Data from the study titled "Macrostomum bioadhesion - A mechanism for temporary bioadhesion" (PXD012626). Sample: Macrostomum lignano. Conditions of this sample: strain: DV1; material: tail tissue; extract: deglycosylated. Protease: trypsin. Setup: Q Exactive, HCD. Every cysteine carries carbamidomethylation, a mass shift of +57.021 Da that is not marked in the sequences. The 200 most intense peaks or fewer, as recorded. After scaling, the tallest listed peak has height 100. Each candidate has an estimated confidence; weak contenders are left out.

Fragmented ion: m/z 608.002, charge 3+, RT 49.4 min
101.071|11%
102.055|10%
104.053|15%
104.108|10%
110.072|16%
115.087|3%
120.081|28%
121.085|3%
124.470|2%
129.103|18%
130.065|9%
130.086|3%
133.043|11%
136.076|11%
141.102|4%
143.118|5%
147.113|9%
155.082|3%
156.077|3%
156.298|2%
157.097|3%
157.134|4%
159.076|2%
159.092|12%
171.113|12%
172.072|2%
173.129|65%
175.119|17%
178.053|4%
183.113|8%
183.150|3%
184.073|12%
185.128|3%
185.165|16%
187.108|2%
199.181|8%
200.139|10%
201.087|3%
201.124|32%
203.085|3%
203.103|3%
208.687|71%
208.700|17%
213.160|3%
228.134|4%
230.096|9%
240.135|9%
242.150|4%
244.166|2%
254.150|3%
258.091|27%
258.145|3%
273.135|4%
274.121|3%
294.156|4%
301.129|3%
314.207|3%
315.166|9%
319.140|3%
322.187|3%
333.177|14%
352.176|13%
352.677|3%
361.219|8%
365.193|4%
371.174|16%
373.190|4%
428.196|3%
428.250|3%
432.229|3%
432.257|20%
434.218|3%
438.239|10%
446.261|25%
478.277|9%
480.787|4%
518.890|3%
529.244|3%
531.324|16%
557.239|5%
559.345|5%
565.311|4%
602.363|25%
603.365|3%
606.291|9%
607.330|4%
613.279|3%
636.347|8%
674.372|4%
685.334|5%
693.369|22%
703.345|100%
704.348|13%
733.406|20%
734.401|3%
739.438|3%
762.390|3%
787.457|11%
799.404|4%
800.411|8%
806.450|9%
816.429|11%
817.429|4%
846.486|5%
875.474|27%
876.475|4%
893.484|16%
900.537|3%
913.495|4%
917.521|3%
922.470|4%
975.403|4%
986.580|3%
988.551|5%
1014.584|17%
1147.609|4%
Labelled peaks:
147.113 → y1+ +K
333.177 → y3+ +GE
446.261 → y4+ +I
606.291 → y5+ +C
703.345 → y6+ +P
352.176 → y6++
816.429 → y7+ +I
157.097 → b2+ +VG
294.156 → b3+ +H
365.193 → b4+ +A
478.277 → b5+ +L
565.311 → b6+ +S
636.347 → b7+ +A
693.369 → b8+ +G
806.450 → b9+ +L
893.484 → b10+ +S
130.086 → y1-NH3+
258.145 → y2-H2O+
315.166 → y3-H2O+
428.250 → y4-H2O+
685.334 → y6-H2O+
799.404 → y7-NH3+
875.474 → b10-H2O+
438.239 → b10-H2O++
988.551 → b11-H2O+
129.103 → a2+
242.150 → int AGL
314.207 → int LSL
322.187 → int HAL
371.174 → int IPC
428.196 → int PCIG
557.239 → int PCIGE
102.055 → immonium E
110.072 → immonium H
133.043 → immonium C(cam)
352.677 → y6++ isotope
704.348 → y6+ isotope
817.429 → y7+ isotope
876.475 → b10-H2O+ isotope
Best match: VGHALSAGLSLIPCIGEK
Est. probability: 0.99
Theoretical neutral mass: 1820.9819 Da; Bonds covered: 15 of 17; Stretches of unproven order: V1-G2, G16-E17